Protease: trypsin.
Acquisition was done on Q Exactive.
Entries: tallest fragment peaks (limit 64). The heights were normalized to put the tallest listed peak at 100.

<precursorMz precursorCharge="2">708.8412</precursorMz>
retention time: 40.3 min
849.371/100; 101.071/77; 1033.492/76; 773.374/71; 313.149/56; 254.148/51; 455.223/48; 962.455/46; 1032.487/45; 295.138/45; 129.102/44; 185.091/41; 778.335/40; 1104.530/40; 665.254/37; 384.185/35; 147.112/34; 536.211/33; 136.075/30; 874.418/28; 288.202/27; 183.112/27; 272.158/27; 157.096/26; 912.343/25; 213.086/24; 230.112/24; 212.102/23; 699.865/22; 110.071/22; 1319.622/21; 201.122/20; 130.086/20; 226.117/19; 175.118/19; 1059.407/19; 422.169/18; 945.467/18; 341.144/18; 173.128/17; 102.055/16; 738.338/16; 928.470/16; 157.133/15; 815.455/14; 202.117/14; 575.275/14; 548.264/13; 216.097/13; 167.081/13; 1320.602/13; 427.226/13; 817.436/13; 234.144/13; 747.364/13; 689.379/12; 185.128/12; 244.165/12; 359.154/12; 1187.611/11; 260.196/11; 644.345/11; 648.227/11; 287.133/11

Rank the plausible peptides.
PSQAAIAIENC(+57.02)DK [99%]

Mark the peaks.
  101.071 imm. Q
  102.055 imm. E
  129.102 y1-H2O
  130.086 y1-NH3
  147.112 y1
  157.096 a2
  157.133 internal AI-CO
  167.081 b2-H2O
  185.091 b2
  185.128 internal AI
  216.097 internal SQ
  287.133 internal SQA
  295.138 b3-H2O
  313.149 b3
  384.185 b4
  422.169 y3
  427.226 a5
  455.223 b5
  536.211 y4
  648.227 y5-NH3
  665.254 y5
  778.335 y6
  849.371 y7
  962.455 y8
  1033.492 y9
  1104.530 y10
  1319.622 y12